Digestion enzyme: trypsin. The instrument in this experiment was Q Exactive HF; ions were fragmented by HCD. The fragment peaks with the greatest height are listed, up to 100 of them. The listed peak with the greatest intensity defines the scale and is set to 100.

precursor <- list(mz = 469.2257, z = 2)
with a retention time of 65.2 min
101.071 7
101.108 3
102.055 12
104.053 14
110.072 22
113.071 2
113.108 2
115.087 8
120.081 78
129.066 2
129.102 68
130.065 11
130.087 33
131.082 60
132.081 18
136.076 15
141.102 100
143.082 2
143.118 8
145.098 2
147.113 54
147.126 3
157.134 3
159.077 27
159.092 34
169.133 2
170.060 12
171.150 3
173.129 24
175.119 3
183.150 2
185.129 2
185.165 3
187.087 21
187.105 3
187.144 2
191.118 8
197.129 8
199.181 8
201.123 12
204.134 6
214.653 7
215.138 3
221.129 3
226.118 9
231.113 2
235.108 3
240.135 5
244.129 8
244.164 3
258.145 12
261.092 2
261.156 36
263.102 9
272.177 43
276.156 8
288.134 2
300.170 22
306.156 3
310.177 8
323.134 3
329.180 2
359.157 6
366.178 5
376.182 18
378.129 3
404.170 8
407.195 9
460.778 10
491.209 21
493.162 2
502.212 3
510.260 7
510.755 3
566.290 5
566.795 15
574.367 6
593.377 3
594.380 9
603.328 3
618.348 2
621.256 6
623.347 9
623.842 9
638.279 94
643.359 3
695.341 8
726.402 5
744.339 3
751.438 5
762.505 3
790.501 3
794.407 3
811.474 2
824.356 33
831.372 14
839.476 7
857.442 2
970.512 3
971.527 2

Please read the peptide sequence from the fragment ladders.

The precursor ion (m/z 469.2257, charge 2+) has a neutral mass of 936.437 Da.

Beginning at water plus a proton (19.018), read the y ions from the C-terminus:
y1 147.113: +128.095 = K
y2 261.156: +114.043 = N
y3 376.182: +115.026 = D
y4 491.209: +115.027 = D
y5 638.279: +147.070 = F
y6 824.356: +186.077 = W
From the last y ion to the whole peptide (MH+): 113.09 = L/I

The matching peptide is LWFDDNK; 936.434 Da is its calculated mass. The mass differences alone cannot distinguish L from I.

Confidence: 99%
Fragment ions: 147.11 y1, 261.16 y2, 376.18 y3, 491.21 y4, 638.28 y5, 824.36 y6, 300.17 b2, 129.10 y1-H2O, 130.09 y1-NH3, 244.13 y2-NH3, 359.16 y3-NH3, 621.26 y5-NH3, 404.17 y6-NH3++, 272.18 a2, 378.13 internal-FDD, 101.11 imm K, 120.08 imm F, 159.09 imm W